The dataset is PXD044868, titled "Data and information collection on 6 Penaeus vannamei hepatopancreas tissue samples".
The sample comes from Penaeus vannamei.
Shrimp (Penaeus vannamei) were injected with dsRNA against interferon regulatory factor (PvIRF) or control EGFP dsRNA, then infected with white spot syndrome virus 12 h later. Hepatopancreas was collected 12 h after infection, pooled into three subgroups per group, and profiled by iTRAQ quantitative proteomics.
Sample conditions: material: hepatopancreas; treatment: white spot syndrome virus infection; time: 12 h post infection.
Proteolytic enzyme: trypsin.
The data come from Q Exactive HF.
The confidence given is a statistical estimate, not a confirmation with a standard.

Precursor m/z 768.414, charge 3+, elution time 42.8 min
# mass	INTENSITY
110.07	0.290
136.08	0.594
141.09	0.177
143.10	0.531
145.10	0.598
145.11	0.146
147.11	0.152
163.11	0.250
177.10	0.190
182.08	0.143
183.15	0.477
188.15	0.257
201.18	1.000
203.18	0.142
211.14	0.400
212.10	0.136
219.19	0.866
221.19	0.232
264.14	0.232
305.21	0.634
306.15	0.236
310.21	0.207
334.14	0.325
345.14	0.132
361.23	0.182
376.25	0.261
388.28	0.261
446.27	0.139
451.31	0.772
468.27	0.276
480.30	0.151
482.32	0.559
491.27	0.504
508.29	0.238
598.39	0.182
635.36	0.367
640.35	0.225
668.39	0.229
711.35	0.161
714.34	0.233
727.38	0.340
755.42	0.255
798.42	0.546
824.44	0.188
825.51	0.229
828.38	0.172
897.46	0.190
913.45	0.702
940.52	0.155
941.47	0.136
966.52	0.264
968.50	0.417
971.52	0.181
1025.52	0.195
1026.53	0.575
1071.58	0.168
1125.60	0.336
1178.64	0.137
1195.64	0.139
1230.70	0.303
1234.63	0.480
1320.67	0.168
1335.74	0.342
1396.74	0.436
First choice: (+42.01)-SGFSDK(+304.21)PIVIDASGHLTGR (confidence 0.99)
Calculated mass: 2302.2224 Da
Explained intensity: 26%
Cleavages seen: 9 of 18
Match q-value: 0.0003
Residues the ladder does not order: S1-F3, S4-K6, P7-I8, G14-H15, L16-R19
Assignments:
  110.07 Imm-H
  306.15 a3
  310.21 internal PIV
  334.14 b3
  446.27 y4
  635.36 internal SDK(+304.21)
  640.35 y6
  727.38 y7
  798.42 y8
  913.45 y9
  968.50 b6
  1026.53 y10
  1125.60 y11
  1178.64 b8
  1335.74 y13